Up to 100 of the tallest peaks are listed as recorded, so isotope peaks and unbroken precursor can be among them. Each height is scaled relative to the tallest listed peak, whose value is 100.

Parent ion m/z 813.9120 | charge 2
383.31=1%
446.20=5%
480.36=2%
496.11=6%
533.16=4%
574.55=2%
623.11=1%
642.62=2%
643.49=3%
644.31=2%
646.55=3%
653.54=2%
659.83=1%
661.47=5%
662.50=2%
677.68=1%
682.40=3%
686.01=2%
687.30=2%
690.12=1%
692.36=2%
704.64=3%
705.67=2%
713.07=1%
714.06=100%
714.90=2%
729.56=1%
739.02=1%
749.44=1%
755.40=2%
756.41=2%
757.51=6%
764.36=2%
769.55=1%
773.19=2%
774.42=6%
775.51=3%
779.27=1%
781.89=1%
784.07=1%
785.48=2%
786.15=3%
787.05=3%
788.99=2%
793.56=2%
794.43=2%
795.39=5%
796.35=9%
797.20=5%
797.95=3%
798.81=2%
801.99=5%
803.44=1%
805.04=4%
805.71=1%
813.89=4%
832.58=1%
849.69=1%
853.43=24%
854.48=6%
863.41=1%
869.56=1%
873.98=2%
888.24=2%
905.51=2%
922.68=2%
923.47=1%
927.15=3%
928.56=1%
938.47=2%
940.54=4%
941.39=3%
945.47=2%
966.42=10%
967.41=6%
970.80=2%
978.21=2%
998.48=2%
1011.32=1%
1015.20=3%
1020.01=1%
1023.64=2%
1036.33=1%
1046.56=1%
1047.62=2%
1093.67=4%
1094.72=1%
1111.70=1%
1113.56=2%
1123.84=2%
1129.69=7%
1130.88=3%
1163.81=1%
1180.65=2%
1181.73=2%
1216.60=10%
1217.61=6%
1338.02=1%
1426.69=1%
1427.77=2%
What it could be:
1) ISPISYIGNWDFSK, probability 99%
Molecular formula: C77H111N17O22
Theoretical neutral mass: 1625.8090 Da
Precursor error: +0.3 ppm
Matched intensity: 55%
Cleavages seen: 7 of 13
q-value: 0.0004
Residues whose order the peaks leave open: I1-S2, P3-I4, S5-Y6, D11-K14
Peak annotations: 480.36 = b5-H2O | 496.11 = y4 | 643.49 = b6-H2O | 661.47 = b6 | 662.50 = b6 isotope | 682.40 = y5 | 714.06 = y12++ | 774.42 = b7 | 775.51 = b7 isotope | 796.35 = y6 | 797.20 = y6 isotope | 805.04 = p-H2O++ | 853.43 = y7 | 854.48 = y7 isotope | 966.42 = y8 | 967.41 = y8 isotope | 1216.60 = y10 | 1217.61 = y10 isotope

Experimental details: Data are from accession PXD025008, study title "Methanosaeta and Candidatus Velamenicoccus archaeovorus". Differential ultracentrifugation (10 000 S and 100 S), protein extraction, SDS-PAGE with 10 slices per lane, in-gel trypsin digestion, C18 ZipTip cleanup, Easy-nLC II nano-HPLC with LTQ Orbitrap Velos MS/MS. Sample conditions: run type: fraction series; organism: Methanosaeta and Candidatus Velamenicoccus archaeovorus (enrichment culture); material: cells; medium: methanogenic medium with limonene as carbon source; fraction: gel slice 01. Proteins were subjected to digestion with trypsin. The fragmentation method was CID, and the measurements were made on LTQ Orbitrap Velos. Expect fragment mass errors of up to 0.5 m/z.